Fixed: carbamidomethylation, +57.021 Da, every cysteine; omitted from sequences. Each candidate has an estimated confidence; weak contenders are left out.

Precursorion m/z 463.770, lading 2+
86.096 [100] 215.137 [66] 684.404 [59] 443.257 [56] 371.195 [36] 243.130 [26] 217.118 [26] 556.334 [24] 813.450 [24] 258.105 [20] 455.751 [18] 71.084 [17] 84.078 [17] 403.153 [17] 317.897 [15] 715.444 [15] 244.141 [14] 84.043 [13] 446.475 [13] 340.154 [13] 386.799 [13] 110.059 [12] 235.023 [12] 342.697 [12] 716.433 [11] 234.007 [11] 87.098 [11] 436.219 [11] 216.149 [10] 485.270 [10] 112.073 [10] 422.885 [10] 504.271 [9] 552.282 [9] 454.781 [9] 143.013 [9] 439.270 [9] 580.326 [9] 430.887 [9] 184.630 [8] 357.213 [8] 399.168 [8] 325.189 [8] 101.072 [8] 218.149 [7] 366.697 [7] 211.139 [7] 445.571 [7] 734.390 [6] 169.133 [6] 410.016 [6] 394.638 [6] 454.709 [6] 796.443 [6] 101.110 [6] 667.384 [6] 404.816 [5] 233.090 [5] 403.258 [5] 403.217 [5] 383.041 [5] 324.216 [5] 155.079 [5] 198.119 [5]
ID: IEQIPQAK (fairly high, 95%)
Matched intensity: 46% | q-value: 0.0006 | Protein match: Putative NAD(P)H-dependent oxidoreductase 1 (L484_012247, W9RMY9) | Neutral mass: 925.525 Da | Residues whose order the peaks leave open: P5-Q6, A7-K8
Identified fragments: y2 = 218.149 | y4 = 443.257 | y6 = 684.404 | y7 = 813.450 | b2 = 243.130 | b3 = 371.195 | y6-17 = 667.384 | a2 = 215.137 | internal-EQ = 258.105 | immonium E-18 = 84.043 | immonium L/I = 86.096 | immonium Q = 101.072 | immonium L/I isotope = 87.098

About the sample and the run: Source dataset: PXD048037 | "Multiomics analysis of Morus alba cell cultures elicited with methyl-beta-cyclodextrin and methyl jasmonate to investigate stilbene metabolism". Sample origin: Morus alba. Sample details: material: suspension culture cells; extract: total protein, phenol extraction, tryptic digest; time: 72 h. Digestion: trypsin. How were the spectra acquired? On 6550 iFunnel Q-TOF LC/MS, using CID.